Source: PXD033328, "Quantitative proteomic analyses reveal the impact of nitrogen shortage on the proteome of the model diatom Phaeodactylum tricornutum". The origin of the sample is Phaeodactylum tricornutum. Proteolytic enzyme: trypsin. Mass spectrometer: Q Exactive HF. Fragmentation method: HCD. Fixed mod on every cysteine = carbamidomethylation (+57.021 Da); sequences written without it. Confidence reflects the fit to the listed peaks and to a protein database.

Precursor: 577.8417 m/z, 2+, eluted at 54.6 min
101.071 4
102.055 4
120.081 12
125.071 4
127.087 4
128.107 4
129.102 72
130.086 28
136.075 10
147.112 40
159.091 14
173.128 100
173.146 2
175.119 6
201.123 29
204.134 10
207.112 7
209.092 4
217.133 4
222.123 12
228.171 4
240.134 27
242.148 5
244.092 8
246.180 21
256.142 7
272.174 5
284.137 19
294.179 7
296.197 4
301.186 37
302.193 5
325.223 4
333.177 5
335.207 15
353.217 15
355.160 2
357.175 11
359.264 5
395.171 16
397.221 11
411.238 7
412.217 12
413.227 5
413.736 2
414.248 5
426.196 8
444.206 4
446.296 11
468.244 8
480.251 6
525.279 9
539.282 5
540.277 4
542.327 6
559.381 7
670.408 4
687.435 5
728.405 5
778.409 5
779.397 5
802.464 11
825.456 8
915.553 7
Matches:
* [Gln->pyro-Glu]-QKLDQLSIVK (very high, 99%)
Formula: C52H91N13O16
Calculated mass: 1153.6707 Da
Explained intensity: 43%
Cleavages seen: 8 of 9
Protein's organism: Phaeodactylum tricornutum
Measured neutral mass: 1153.669 Da
Labelled peaks:
y1-H2O 129.102
y1 147.112
y1-NH3 130.086
b2 240.134
y2 246.180
b3-H2O 335.207
b3 353.217
b2-H2O 222.123
internal-LDQ 357.175
y4 446.296
y7 802.464
b4 468.244
y5 559.381
y8 915.553
b7-H2O 778.409
b7-NH3 779.397
y6 687.435
y3 359.264
imm. Q 101.071
internal-DQLS 444.206
a3 325.223
y6-NH3 670.408
y2-H2O 228.171